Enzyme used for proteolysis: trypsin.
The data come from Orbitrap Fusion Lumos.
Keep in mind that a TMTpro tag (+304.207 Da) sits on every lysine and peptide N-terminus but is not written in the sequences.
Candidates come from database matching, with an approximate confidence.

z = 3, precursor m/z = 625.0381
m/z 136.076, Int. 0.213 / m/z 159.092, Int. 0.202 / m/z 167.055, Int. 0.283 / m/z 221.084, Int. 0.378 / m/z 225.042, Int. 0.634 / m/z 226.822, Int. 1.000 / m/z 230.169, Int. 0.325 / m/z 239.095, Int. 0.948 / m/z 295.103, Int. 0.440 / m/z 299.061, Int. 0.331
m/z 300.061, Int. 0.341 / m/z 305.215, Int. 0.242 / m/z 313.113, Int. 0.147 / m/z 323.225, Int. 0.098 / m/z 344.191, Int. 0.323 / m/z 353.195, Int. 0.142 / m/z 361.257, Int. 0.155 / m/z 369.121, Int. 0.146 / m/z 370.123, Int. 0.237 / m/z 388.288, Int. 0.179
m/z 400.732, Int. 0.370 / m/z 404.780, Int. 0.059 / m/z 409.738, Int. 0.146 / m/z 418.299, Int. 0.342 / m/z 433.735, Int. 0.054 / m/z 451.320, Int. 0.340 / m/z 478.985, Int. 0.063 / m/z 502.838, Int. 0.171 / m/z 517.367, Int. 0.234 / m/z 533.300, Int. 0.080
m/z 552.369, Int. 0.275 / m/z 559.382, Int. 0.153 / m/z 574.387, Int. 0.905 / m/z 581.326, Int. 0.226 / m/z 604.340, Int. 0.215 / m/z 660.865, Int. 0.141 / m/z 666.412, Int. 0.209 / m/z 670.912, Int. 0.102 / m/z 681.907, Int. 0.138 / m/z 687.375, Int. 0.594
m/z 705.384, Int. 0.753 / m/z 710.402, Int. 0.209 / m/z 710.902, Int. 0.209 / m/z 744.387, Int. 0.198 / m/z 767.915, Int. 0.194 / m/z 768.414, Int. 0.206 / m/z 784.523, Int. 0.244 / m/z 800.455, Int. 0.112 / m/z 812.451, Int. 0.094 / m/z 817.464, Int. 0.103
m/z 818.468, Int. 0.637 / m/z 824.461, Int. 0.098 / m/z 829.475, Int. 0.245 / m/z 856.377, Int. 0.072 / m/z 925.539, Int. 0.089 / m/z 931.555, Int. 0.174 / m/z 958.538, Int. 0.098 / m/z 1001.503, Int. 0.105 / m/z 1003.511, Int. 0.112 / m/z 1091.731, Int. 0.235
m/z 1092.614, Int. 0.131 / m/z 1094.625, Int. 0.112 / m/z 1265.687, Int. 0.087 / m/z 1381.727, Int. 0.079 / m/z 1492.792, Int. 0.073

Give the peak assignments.
- Imm-Y, 136.08
- cleaved tag, 305.22
- y1+, 451.32
- b3+, 533.30
- y2+, 552.37
- b4+, 604.34
- y3+, 666.41
- y9++, 670.91
- b5-H2O+, 687.38
- b5+, 705.38
- b6-H2O+, 800.46
- y4-NH3+, 812.45
- b6+, 818.47
- y4+, 829.48
- y5-NH3+, 925.54
- b7+, 931.56

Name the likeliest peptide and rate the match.
GNGATILLYNTK, probability 0.99

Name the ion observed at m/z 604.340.
m/z: 604.340 | Ion: b4+ | Description: the first 4 residues (GNGA), charge 1+

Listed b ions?
b3, b4, b5, b6 and b7.

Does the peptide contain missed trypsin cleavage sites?
No missed sites.

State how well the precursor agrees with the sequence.
Using the theoretical m/z of 625.0395, one obtains an error of -2.2 ppm.